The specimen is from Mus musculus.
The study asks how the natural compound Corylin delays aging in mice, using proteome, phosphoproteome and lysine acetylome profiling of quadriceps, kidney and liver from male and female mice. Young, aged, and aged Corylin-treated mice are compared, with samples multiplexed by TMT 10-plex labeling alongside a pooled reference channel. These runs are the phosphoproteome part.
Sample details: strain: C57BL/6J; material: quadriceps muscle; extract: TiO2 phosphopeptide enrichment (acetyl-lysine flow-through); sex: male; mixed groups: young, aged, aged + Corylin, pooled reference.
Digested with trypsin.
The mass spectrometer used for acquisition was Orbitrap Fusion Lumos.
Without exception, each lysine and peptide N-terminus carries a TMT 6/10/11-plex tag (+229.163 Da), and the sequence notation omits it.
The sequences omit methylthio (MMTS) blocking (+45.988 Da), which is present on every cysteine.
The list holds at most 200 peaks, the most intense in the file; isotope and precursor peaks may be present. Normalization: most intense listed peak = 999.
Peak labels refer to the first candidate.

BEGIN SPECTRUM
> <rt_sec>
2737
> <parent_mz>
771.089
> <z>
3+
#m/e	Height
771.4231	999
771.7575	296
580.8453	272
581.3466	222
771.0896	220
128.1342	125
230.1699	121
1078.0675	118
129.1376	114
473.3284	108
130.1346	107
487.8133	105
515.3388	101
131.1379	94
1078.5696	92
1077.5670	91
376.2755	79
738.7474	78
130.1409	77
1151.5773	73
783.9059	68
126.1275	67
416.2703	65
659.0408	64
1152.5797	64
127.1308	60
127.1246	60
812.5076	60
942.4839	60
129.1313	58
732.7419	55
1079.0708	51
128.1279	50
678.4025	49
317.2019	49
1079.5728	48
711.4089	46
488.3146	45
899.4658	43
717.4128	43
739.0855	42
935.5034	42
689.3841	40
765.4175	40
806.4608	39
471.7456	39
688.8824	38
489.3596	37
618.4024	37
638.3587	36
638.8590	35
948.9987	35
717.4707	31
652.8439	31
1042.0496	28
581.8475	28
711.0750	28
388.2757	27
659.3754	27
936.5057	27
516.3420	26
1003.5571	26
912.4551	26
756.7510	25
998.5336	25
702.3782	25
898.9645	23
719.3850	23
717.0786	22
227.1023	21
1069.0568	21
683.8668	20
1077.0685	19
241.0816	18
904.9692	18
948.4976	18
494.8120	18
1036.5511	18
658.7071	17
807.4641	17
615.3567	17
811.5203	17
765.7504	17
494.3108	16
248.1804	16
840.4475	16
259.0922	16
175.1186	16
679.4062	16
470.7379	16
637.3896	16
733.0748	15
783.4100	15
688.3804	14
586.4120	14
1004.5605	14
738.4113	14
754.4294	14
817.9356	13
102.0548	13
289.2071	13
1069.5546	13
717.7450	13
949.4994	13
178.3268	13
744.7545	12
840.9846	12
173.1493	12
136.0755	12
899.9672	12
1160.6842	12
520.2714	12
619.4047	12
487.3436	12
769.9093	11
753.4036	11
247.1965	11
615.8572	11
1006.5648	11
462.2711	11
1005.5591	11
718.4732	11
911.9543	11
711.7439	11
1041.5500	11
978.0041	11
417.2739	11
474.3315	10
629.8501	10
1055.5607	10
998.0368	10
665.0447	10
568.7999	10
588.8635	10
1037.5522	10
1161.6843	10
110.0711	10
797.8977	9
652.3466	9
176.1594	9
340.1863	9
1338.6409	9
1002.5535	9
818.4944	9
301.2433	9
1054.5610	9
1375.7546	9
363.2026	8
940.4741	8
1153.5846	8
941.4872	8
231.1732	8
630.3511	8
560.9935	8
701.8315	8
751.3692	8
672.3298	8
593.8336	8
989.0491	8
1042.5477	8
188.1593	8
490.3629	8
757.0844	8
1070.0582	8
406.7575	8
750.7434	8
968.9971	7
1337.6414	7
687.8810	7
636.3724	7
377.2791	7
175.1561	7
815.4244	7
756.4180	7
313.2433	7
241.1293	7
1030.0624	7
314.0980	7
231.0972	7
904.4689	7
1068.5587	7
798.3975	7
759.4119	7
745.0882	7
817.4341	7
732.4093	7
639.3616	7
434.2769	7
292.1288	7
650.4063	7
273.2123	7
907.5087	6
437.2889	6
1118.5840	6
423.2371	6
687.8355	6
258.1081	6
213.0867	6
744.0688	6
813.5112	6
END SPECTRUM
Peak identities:
- 376.28: y(1) +K
- 489.36: y(2) +I
- 618.40: y(3) +E
- 717.47: y(4) +V
- 437.29: y(5)^2 +R
- 487.81: y(6)^2 +T
- 1160.68: y(8) +GE
- 580.85: y(8)^2
- 638.36: y(9)^2 +N[+0.9840]
- 688.88: y(10)^2 +T
- 753.40: y(11)^2 +E
- 817.43: y(12)^2 +Q
- 898.96: y(13)^2 +Y
- 948.50: y(14)^2 +V
- 998.04: y(15)^2 +V
- 317.20: b(1) +S
- 416.27: b(2) +V
- 515.34: b(3) +V
- 678.40: b(4) +Y
- 806.46: b(5) +Q
- 935.50: b(6) +E
- 1036.55: b(7) +T
- 1151.58: b(8) +N[+0.9840]
- 1337.64: b(10) +GE
- 797.90: b(12)^2 +TR
- 911.95: b(14)^2 +VE
- 629.85: y(9)-NH3^2
- 289.21: a(1)
- 388.28: a(2)
- 487.34: a(3)
- 650.41: a(4)
- 907.51: a(6)
- 765.42: prec-NH3^3
- 771.09: prec^3
- 213.09: internal ET-H2O
- 231.10: internal ET
- 258.11: internal QE
- 292.13: internal YQ
- 102.05: E immonium
- 136.08: Y immonium
- 230.17: intact tag
- 126.13: reporter
- 127.12: reporter
- 127.13: reporter
- 128.13: reporter
- 128.13: reporter
- 129.13: reporter
- 129.14: reporter
- 130.13: reporter
- 130.14: reporter
- 131.14: reporter
- 231.17: intact tag M+1
- 377.28: y(1) M+1
- 417.27: b(2) M+1
- 488.31: y(6)^2 M+1
- 490.36: y(2) M+1
- 516.34: b(3) M+1
- 581.35: y(8)^2 M+1
- 581.85: y(8)^2 M+2
- 619.40: y(3) M+1
- 630.35: y(9)-NH3^2 M+1
- 638.86: y(9)^2 M+1
- 639.36: y(9)^2 M+2
- 679.41: b(4) M+1
- 689.38: y(10)^2 M+1
- 718.47: y(4) M+1
- 765.75: prec-NH3^3 M+1
- 798.40: b(12)^2 M+1
- 807.46: b(5) M+1
- 817.94: y(12)^2 M+1
- 899.47: y(13)^2 M+1
- 899.97: y(13)^2 M+2
- 936.51: b(6) M+1
- 949.00: y(14)^2 M+1
- 949.50: y(14)^2 M+2
- 1037.55: b(7) M+1
- 1152.58: b(8) M+1
- 1153.58: b(8) M+2
- 1161.68: y(8) M+1
- 1338.64: b(10) M+1
Top hit: SVVYQETN[+0.9840]GETRVEIK
Conf.: secure
Modified residues: deamidation on N8; Theoretical neutral mass: 2310.2473 Da; Cleavages seen: 14 of 15; Species: Mus musculus